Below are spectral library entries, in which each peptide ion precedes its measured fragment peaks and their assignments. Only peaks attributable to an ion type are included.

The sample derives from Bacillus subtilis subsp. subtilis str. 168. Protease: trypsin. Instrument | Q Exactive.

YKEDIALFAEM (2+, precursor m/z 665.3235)
102.055; 11 = E immonium,
104.053; 15 = M immonium,
120.081; 57 = F immonium,
136.076; 100 = Y immonium,
150.059; 41 = y1,
173.093; 9 = AE-CO internal,
201.087; 27 = AE internal,
201.123; 11 = DI-CO internal,
219.114; 10 = FA internal,
229.118; 4 = DI internal,
261.091; 61 = y2-H2O,
279.099; 10 = y2,
332.196; 5 = ALF internal,
348.155; 7 = FAE internal,
403.234; 5 = ALFA internal,
536.234; 4 = b4,
720.353; 7 = b6,
833.435; 22 = b7,
980.505; 18 = b8,
1051.546; 12 = b9,
1180.576; 4 = b10
Confidence: confident, 99%

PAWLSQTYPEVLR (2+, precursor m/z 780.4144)
141.102; 20 = a2,
159.092; 73 = W immonium,
169.098; 44 = b2,
175.119; 18 = y1,
258.124; 9 = AW internal,
272.177; 16 = WL-CO internal,
288.204; 6 = y2,
300.173; 6 = WL internal,
355.176; 64 = b3,
387.271; 6 = y3,
440.268; 12 = a4,
468.258; 18 = b4,
613.370; 24 = y5,
776.430; 19 = y6,
877.474; 33 = y7,
1005.541; 28 = y8,
1074.565; 5 = y9-H2O,
1092.568; 100 = y9,
1205.655; 37 = y10,
1391.746; 9 = y11
Confidence: confident, 99%